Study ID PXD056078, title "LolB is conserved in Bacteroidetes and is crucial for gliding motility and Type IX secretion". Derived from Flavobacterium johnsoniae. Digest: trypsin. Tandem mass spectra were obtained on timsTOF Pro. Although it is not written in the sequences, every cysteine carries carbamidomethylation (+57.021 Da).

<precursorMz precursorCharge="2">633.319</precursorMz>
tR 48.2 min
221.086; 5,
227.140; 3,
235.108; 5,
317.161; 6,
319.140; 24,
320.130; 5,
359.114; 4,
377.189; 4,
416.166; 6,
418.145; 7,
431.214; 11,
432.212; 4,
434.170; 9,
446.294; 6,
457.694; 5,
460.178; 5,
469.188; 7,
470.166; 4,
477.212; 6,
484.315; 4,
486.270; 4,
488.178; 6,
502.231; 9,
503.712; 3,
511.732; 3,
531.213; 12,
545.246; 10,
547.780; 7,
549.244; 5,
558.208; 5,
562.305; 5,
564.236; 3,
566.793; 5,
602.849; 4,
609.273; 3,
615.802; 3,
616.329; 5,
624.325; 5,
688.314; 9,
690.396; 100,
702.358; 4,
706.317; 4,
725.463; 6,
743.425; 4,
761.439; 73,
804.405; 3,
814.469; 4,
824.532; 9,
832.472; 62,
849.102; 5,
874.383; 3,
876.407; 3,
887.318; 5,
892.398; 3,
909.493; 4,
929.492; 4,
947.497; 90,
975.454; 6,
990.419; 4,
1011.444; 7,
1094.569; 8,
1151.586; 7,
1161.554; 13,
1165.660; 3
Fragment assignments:
| m/z | ion |
|---|---|
| 690.396 | y5 |
| 761.439 | y6 |
| 832.472 | y7 |
| 947.497 | y8 |
| 1094.569 | y9 |
| 547.780 | y9 2+ |
| 1151.586 | y10 |
| 319.140 | b3 |
| 434.170 | b4 |
| 929.492 | y8-H2O |
| 488.178 | b5-NH3 |
Likeliest peptide: NGFDAAPFWLK
Assignment confidence: confident
Mods: none
Cleavages seen: 6 of 10
Protein's organism: Flavobacterium johnsoniae
Neutral mass: 1264.623 Da